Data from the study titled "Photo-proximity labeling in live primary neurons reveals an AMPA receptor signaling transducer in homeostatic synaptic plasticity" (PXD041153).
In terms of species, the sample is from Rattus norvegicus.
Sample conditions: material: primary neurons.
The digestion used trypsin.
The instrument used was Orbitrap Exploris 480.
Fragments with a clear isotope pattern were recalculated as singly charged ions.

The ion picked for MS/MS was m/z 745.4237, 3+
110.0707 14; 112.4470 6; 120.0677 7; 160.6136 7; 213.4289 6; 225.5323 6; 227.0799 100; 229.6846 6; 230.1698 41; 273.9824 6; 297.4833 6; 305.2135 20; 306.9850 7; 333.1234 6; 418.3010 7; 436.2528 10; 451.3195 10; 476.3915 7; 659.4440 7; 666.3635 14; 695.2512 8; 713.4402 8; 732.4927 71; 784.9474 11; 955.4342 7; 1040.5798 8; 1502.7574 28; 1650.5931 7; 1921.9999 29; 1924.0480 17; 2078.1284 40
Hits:
1. [TMTpro]-MMVC[Carbamidomethyl]EK[TMTpro]DPALK[TMTpro]: 99%
PTMs: a TMTpro tag on the N-terminus, carbamidomethylation on C4, a TMTpro tag on K6 and a TMTpro tag on K11
Molecular formula: C79[13C]21H171N17[15N]6O26S3
Theoretical neutral mass: 2233.2454 Da
Matched intensity: 32%
Cleavages seen: 5 of 10
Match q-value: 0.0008
Protein match: Ciliary neurotrophic factor receptor subunit alpha (Cntfr, Q08406)
Observed mass: 2233.249 Da
Stretches of unproven order: M2-V3, C4-E5, K6-D7, P8-L10
Annotation:
110.0707 14 (unknown); 112.4470 6 (unknown); 120.0677 7 (unknown); 160.6136 7 (unknown); 213.4289 6 (unknown); 225.5323 6 (unknown); 227.0799 100 (unknown); 229.6846 6 (unknown); 230.1698 41 (unknown); 273.9824 6 (unknown); 297.4833 6 (unknown); 305.2135 20 (tag ion); 306.9850 7 (unknown); 333.1234 6 (unknown); 418.3010 7 (unknown); 436.2528 10 (b1); 451.3195 10 (y1); 476.3915 7 (unknown); 659.4440 7 (unknown); 666.3635 14 (b3); 695.2512 8 (unknown); 713.4402 8 (unknown); 732.4927 71 (y4); 784.9474 11 (y8 2+); 955.4342 7 (b5); 1040.5798 8 (unknown); 1502.7574 28 (b7); 1650.5931 7 (unknown); 1921.9999 29 (unknown); 1924.0480 17 (unknown); 2078.1284 40 (unknown)